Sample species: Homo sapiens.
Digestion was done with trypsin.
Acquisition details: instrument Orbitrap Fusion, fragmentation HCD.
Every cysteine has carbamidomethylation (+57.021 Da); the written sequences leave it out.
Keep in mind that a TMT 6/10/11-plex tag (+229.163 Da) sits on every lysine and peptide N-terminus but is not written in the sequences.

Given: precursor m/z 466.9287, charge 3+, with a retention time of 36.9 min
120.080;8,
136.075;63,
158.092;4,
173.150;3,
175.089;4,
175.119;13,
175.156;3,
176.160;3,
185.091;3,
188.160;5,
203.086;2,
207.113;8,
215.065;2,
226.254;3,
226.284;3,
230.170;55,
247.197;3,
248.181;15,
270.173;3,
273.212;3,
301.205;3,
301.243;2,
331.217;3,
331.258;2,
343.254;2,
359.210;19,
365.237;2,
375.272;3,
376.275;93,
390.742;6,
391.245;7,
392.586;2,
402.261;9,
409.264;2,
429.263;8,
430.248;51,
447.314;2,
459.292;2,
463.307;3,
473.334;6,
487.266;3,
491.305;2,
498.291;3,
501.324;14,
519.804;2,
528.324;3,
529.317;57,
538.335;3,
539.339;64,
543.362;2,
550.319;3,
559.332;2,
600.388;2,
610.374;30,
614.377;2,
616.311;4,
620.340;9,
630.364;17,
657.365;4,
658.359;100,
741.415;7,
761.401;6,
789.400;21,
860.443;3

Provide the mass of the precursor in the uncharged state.
Mass (neutral) 1397.764 Da, computed as (m/z − 1.00728) × 3.

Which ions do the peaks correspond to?
376.275 (y_1); 539.339 (y_2); 270.173 (y_2++); 610.374 (y_3); 741.415 (y_4); 359.210 (b_1); 430.248 (b_2); 529.317 (b_3); 658.359 (b_4); 789.400 (b_5); 860.443 (b_6); 331.217 (a_1); 501.324 (a_3); 630.364 (a_4); 761.401 (a_5); 175.089 (internal-MA-CO); 203.086 (internal-MA); 136.075 (imm(Y)); 230.170 (whole tag)

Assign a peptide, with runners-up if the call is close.
EAVEMAYK - 99%

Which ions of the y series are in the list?
y1, y2, y3 and y4.

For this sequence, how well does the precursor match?
The calculated m/z comes out at 466.9283, for an error of +0.9 ppm.

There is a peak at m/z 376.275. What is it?
m/z 376.275 represents y_1, namely the last residue (K), charge 1+.